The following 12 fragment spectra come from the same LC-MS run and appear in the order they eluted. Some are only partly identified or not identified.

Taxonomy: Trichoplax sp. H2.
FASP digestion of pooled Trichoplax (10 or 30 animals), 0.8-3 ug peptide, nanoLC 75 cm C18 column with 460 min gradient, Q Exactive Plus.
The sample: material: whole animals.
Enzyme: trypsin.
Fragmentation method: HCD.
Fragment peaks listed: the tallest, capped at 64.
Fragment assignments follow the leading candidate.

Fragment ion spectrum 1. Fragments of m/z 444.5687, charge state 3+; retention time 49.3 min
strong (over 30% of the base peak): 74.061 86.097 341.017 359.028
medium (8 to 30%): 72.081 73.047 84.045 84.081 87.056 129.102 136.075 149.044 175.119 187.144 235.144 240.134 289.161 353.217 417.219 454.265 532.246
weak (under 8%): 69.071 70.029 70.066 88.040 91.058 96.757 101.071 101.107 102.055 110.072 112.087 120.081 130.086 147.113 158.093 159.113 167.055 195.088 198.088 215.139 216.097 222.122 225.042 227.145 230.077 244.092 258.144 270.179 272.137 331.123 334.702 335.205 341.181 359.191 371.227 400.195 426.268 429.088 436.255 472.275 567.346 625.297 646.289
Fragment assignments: y1 +R = 175.119, y2 +N = 289.161, y3 +Q = 417.219, y4 +D = 532.246, y5 +N = 646.289, b2 +EK = 258.144, b3 +I = 371.227, b4 +T = 472.275, y1-17 = 158.093, y2-17 = 272.137, y3-17 = 400.195, b2-18 = 240.134, b3-18 = 353.217, b4-18 = 454.265, b5-18 = 567.346, b6-18(2+) = 334.702, a1 = 102.055, internal TND = 331.123, T immonium = 74.061, E-18 immonium = 84.045, K-17 immonium = 84.081, L/I immonium = 86.097, N immonium = 87.056, D immonium = 88.040, Q immonium = 101.071, K immonium = 101.107, R-17 immonium = 112.087
Sequences that fit:
* EKITITNDQNR (prob. 99%)
Mods: none
Molecular formula: C54H94N18O21
Mass error: +0.1 ppm
Matched intensity: 55%
Measured neutral mass: 1330.684 Da

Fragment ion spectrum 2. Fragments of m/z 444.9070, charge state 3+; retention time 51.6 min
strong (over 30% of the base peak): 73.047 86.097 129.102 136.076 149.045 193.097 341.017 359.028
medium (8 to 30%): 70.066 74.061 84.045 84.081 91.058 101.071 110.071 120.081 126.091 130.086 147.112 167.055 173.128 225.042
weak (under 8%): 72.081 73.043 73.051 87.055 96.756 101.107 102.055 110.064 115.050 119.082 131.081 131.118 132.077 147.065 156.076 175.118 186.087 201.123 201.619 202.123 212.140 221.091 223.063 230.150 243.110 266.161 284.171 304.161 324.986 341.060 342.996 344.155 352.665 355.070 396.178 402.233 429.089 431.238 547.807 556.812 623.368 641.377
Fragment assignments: y1 +K = 147.112, y1(2+) = 74.061, y2 +H = 284.171, y3 +F = 431.238, y5 +PI = 641.377, y10(2+) = 556.812, b2 +GY = 221.091, y1-18 = 129.102, y1-17 = 130.086, y2-18 = 266.161, y10-18(2+) = 547.807, a2 = 193.097, internal GGQ = 243.110, internal GGQT = 344.155, P immonium = 70.066, Q-17 immonium = 84.045, K-17 immonium = 84.081, L/I immonium = 86.097, Q immonium = 101.071, K immonium = 101.107, H immonium = 110.071, F immonium = 120.081, Y immonium = 136.076
Sequences that fit:
* GYGGQTKPIFHK (prob. 55%)
Measured neutral mass: 1331.699 Da

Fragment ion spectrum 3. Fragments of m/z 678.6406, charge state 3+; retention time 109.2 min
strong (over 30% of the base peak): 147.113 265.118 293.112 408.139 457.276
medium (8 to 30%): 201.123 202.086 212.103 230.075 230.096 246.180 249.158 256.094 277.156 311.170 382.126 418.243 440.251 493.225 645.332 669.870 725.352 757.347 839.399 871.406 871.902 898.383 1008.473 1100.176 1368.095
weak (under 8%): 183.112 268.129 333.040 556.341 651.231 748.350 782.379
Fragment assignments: y1 +K = 147.113, y2 +V = 246.180, y4 +PN = 457.276, y5 +V = 556.341, y13(2+) = 757.347, y15(2+) +DI = 871.406, b2 +YE = 293.112, b3 +D = 408.139, y4-17 = 440.251, y13-64(2+) = 725.352, y15-64(2+) = 839.399, a2 = 265.118, internal PN = 212.103, internal NVP = 311.170, y15(2+)+i = 871.902
Sequences that fit:
* YEDIC(+57.02)PSTHNM(+15.99)NVPNVK (prob. 90%)
Mods: carbamidomethylation on C5 and oxidation on M11
Molecular formula: C85H132N24O30S2
Mass error: +0.8 ppm
Matched intensity: 68%
Measured neutral mass: 2032.900 Da

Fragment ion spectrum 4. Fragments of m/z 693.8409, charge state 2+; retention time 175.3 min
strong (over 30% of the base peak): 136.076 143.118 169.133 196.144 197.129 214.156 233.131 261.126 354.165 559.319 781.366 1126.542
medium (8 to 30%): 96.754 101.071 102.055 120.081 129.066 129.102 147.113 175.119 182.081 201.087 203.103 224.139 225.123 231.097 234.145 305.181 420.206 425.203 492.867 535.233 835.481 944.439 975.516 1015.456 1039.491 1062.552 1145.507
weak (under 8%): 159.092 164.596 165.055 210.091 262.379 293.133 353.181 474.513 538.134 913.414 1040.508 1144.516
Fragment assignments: y1 +K = 147.113, y2 +S = 234.145, y3 +A = 305.181, y4 +D = 420.206, y5 +D = 535.233, y7 +FV = 781.366, y8 +Y = 944.439, y9 +A = 1015.456, y10 +E = 1144.516, y1-18 = 129.102, b2-18 = 224.139, b2-17 = 225.123, b3-18 = 353.181, b3-17 = 354.165, b4-17 = 425.203, a1 = 101.071, a2 = 214.156, E immonium = 102.055, F immonium = 120.081, Y immonium = 136.076
Sequences that fit:
* QIEAYFVDDASK with an M+1 precursor (prob. 90%)
Mods: none
Molecular formula: C62H92N14O22
Matched intensity: 41%
Measured neutral mass: 1385.667 Da (M+1 peak)

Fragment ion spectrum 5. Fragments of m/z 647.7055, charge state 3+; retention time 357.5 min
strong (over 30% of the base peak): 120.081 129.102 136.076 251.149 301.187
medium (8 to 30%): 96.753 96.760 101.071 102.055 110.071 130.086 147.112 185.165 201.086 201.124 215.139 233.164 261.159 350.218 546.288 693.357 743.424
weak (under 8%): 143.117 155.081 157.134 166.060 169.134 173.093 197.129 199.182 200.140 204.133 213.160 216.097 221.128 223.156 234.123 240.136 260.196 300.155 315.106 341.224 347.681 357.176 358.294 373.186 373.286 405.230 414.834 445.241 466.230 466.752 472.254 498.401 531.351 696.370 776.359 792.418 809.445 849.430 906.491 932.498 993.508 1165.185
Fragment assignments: y1 +K = 147.112, y2 +L = 260.196, y3 +L = 373.286, y5 +TG = 531.351, y7 +PD = 743.424, y8 +Y = 906.491, b6 = 696.370, b7 +L = 809.445, b7(2+) = 405.230, y1-18 = 129.102, y1-17 = 130.086, y8-17(2+) = 445.241, b7-17 = 792.418, a2 = 201.124, Q immonium = 101.071, Y immonium = 136.076
Sequences that fit:
* DIKPQNLLLYPDTGLLK (prob. 99%)
Mods: none
Molecular formula: C90H149N21O26
Mass error: -1.8 ppm
Matched intensity: 29%
Measured neutral mass: 1940.095 Da

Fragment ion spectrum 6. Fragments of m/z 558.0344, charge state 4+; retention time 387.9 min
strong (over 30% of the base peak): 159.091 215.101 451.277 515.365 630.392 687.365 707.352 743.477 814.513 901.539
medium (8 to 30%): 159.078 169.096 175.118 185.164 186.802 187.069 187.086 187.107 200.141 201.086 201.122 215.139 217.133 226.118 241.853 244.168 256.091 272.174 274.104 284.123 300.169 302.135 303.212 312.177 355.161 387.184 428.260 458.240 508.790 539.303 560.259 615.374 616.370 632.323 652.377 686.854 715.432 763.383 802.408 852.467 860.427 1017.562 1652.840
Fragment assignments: y1 +R = 175.118, y2 +H = 312.177, y4 +NL = 539.303, y7 +AEI = 852.467, b7 = 707.352, W immonium = 159.091
Sequences that fit:
* GAQHEALWNQLEAEINLHR (prob. 90%)
Mods: none
Molecular formula: C97H149N31O30
Mass error: -0.1 ppm
Matched intensity: 16%
Measured neutral mass: 2228.108 Da

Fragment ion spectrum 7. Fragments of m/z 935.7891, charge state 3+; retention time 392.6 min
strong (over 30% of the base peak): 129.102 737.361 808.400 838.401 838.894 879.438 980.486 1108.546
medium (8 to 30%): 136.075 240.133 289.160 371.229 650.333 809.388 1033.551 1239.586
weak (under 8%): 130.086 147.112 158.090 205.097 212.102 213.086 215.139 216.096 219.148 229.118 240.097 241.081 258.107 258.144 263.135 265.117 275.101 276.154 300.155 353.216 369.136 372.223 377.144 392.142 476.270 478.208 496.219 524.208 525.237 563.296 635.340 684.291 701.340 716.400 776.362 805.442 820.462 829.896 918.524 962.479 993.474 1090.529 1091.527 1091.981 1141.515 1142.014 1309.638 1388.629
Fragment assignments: y1 +K = 147.112, y2 +E = 276.154, y4 +SL = 476.270, y5 +S = 563.296, y6 +S = 650.333, y7 +S = 737.361, y8 +A = 808.400, y9 +A = 879.438, y10 +T = 980.486, y11 +Q = 1108.546, y12 +M = 1239.586, b2 +EK = 258.144, b3 +L = 371.229, b5 +TY = 635.340, b7 +VA = 805.442, b8 +L = 918.524, b9 +D = 1033.551, y1-18 = 129.102, y1-17 = 130.086, y10-18 = 962.479, y11-18 = 1090.529, y11-17 = 1091.527, b2-18 = 240.133, b3-18 = 353.216, b6-18 = 716.400, internal LT = 215.139, internal LD = 229.118, internal EQ-18 = 240.097, internal EQ = 258.107, internal TY = 265.117, internal ALD = 300.155, internal DFE = 392.142, Y immonium = 136.075
Sequences that fit:
* EKLTYVALDFEQEMQTAASSSSLEK (prob. 99%)
Mods: none
Molecular formula: C121H193N29O45S
Mass error: +1.0 ppm
Matched intensity: 59%
Measured neutral mass: 2804.345 Da

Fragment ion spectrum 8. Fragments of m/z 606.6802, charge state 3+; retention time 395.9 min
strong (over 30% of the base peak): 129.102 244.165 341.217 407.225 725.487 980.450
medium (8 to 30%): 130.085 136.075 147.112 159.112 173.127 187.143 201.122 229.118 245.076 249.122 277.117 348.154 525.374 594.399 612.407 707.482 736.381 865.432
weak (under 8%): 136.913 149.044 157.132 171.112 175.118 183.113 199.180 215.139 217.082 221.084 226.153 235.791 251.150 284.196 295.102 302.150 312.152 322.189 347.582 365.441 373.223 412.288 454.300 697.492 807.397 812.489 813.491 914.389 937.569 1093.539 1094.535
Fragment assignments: y1 +K = 147.112, y2 +P = 244.165, y3 +Y = 407.225, y6 +ESI = 736.381, y7 +E = 865.432, y8 +D = 980.450, y9 +L = 1093.539, b4 = 412.288, b5 +L = 525.374, b6 +S = 612.407, b7 +I = 725.487, y1-18 = 129.102, y1-17 = 130.085, y2-18 = 226.153, b6-18 = 594.399, b7-18 = 707.482, a7 = 697.492, internal LG = 171.112, internal LS-28 = 173.127, internal LS-18 = 183.113, internal LS = 201.122, internal ES = 217.082, internal LD = 229.118, internal DE = 245.076, internal LGI = 284.196, Y immonium = 136.075, y9+i = 1094.535
Sequences that fit:
* KLGILSILDEESIYPK (prob. 99%)
Mods: none
Molecular formula: C84H140N18O26
Mass error: +0.1 ppm
Matched intensity: 72%
Measured neutral mass: 1817.019 Da

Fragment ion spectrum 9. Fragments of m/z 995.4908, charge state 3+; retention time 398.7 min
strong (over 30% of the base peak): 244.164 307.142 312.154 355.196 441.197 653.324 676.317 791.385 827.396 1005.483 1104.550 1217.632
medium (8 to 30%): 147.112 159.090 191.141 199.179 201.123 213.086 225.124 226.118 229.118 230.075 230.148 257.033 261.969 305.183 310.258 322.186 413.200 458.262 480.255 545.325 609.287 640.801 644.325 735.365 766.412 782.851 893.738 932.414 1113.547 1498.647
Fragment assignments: y1 +K = 147.112, y3 +GT = 305.183, y7 = 653.324, y8 +L = 766.412, y21(2+) = 1113.547, b2 +LD = 229.118, b4 +KT = 458.262, b6 +DA = 644.325, b9 +DFV = 1005.483, b13(2+) = 735.365, y2-18 = 230.148, y21-18(2+) = 1104.550, b15-18(2+) = 827.396, a2 = 201.123
Sequences that fit:
* LDKTDADFVDVIHSDADTFLLGAGYGTK (prob. 90%)
Mods: none
Molecular formula: C133H202N32O46
Mass error: +1.8 ppm
Matched intensity: 35%
Measured neutral mass: 2983.451 Da
Probable second peptide in the scan: DPVEPAPTSTIDGASSGALLVDVFAEAEPK (3+), giving b2 = 213.086, y2 = 244.164, b3 = 312.154, b4 = 441.197, b6 = 609.287, y11 = 1217.632

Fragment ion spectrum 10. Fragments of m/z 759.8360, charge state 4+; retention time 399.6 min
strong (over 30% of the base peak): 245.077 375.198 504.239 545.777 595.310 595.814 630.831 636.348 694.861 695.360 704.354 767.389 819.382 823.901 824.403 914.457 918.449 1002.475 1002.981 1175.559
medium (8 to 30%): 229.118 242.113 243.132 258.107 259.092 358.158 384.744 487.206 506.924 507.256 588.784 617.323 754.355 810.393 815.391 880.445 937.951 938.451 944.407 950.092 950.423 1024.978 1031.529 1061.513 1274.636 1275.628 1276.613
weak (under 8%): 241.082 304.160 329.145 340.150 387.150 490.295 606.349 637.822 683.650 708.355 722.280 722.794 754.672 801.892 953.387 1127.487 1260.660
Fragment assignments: y5 = 636.348, y6 +M = 767.389, y7 +F = 914.457, y9 +NF = 1175.559, y10 +V = 1274.636, y10(2+) = 637.822, y19(2+) = 1127.487, y25(3+) = 950.092, b3-18 = 242.113, y25(3+)+i = 950.423, y10+i = 1275.628
Sequences that fit:
* STAGDTHLGGEDFDNNMVNFFMGEFKR (prob. 90%)
Mods: none
Molecular formula: C131H190N36O44S2
Mass error: -1.0 ppm
Matched intensity: 16%
Measured neutral mass: 3035.315 Da

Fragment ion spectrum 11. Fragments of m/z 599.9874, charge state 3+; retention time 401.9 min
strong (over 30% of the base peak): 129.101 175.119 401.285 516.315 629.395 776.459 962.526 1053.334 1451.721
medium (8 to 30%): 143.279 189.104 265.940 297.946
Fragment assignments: y1 +R = 175.119, y3 +LI = 401.285, y4 +D = 516.315, y5 +L = 629.395, y6 +F = 776.459, y8 +DA = 962.526
Sequences that fit:
* QEHINTLDAFLDLIR (prob. 90%)
Mods: none
Molecular formula: C80H128N22O25
Mass error: -1.0 ppm
Matched intensity: 59%
Measured neutral mass: 1796.940 Da

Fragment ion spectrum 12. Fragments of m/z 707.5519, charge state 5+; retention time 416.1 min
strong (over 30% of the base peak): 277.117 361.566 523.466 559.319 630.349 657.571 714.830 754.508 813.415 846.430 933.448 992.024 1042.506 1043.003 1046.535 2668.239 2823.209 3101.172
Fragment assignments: y5 = 559.319, y6 +A = 630.349, y8 +SE = 846.430, y9 +S = 933.448, y10 +L = 1046.535, b18(2+) = 1042.506, b18(2+)+i = 1043.003
Sequences that fit:
* KKANVEDFPTC(+57.02)IHLVSDEFEQLSSEALEAAR (prob. 60%)
Measured neutral mass: 3532.723 Da